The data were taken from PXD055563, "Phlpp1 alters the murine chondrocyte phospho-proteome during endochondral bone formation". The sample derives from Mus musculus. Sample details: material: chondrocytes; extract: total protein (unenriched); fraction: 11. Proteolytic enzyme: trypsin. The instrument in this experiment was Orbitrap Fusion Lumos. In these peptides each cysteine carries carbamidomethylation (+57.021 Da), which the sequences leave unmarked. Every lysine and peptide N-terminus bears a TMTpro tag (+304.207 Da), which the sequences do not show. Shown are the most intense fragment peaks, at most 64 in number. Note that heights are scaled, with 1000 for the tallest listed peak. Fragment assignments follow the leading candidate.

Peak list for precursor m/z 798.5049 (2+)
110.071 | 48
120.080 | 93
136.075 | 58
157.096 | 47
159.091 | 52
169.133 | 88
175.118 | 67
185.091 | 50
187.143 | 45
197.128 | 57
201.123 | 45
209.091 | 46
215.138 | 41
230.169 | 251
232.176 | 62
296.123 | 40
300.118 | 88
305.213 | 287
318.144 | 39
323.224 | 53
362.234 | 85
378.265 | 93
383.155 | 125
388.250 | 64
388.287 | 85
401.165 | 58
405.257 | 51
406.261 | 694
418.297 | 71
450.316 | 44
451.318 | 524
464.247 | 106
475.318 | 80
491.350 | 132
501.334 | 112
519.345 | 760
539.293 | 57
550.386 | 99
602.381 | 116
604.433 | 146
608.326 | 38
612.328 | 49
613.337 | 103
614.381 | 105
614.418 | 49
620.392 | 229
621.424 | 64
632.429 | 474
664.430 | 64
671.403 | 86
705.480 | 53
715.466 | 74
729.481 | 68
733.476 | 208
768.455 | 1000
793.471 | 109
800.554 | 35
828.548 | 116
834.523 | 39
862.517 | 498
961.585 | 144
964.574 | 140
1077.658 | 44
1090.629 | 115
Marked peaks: {"451.318": "y1", "614.381": "y2", "671.403": "y3", "768.455": "y4", "964.574": "y6", "1077.658": "y7", "406.261": "b1", "519.345": "b2", "632.429": "b3", "729.481": "b4", "828.548": "b5", "501.334": "b2-H2O", "614.418": "b3-H2O", "378.265": "a1", "491.350": "a2", "604.433": "a3", "800.554": "a5", "169.133": "internal-PV-CO", "197.128": "internal-PV", "318.144": "internal-PGY", "136.075": "immonium Y", "305.213": "tag ion"}
First choice: TLLPVPGYK (secure, 99%)
Chemical formula: C64[13C]14H128N12[15N]4O18
Explained intensity: 57%
Backbone bonds with an ion: 8 of 8
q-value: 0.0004
Protein match: Valine--tRNA ligase (Vars1, Q9Z1Q9)
Residues: 498-506
Neutral mass: 1594.995 Da
Another precursor seems to contribute: TITLEVEPSDTIENVK [z=3] - y2 550.386, b3 620.392, y3 664.430, b4 733.476, y4 793.471, b5 862.517, b6 961.585, b7 1090.629